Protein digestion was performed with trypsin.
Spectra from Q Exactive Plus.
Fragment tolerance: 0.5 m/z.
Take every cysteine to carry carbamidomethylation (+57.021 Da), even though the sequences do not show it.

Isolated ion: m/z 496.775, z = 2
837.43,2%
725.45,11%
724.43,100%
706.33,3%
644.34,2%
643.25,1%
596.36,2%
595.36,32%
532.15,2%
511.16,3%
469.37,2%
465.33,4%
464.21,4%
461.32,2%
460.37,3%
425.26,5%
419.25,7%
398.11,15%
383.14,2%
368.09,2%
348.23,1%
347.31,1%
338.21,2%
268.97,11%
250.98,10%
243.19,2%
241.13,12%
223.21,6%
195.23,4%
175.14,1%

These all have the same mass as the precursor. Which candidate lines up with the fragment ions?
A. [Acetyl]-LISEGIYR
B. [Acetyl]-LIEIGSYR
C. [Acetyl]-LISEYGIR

It is B, [Acetyl]-LIEIGSYR. b and y ions matched: 6 for A, 11 for B and 5 for C.

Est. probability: 0.85
Annotation: y6 724.43, y5 595.36, b3 398.11, a2 241.13, y6 13C 725.45, y7++ 419.25, y3 425.26, y4-NH3 465.33, y4-H2O 464.21, y6-H2O 706.33, y7 837.43, y2 338.21, y5 13C 596.36, y1 175.14